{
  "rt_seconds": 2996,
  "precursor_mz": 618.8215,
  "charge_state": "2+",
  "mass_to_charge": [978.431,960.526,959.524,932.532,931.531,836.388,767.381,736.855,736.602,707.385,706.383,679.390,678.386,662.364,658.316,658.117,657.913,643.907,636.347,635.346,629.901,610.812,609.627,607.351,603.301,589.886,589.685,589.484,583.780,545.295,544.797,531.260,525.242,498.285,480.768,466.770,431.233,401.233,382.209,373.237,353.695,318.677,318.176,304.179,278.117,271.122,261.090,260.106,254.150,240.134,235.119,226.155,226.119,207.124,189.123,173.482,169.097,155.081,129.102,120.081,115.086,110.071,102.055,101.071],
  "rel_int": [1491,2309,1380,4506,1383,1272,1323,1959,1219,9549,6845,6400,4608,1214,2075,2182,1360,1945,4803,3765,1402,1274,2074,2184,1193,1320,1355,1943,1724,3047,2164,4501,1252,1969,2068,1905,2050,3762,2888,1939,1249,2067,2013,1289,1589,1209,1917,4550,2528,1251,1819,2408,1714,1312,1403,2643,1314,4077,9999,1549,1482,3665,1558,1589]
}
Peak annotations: 278.117 (y2), 531.260 (y5), 401.233 (b3), 498.285 (b4), 635.346 (b5), 318.176 (b5²⁺), 706.383 (b6), 353.695 (b6²⁺), 959.524 (b9), 260.106 (y2-H2O), 261.090 (y2-NH3), 271.122 (b2-NH3), 373.237 (a3), 607.351 (a5), 678.386 (a6), 931.531 (a9), 226.119 (int. APG), 254.150 (int. PGV), 382.209 (int. PGVQ), 101.071 (Q immonium), 110.071 (H immonium)
Interpretation: RMLPHAPGVQM, 99%
Modifications: none | Formula: C53H89N17O13S2 | Monoisotopic mass: 1235.6267 Da | Error: +1.4 ppm | Intensity explained: 36% | Bonds covered: 5 of 10 | Stretches of unproven order: R1-L3, P7-V9, Q10-M11

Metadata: Derived from Homo sapiens. Recorded for this sample: run type: fraction series; strain: SK-N-MC expressing HLA-A*02:01; material: cells; health: Ewing sarcoma; treatment: interferon gamma; dose: 100 IU/mL; time: 24 h; extract: HLA class I peptides (bb7.2 immunoprecipitation); fraction: 8. Protease digestion: not performed. How were the spectra acquired? On Orbitrap Fusion, using HCD.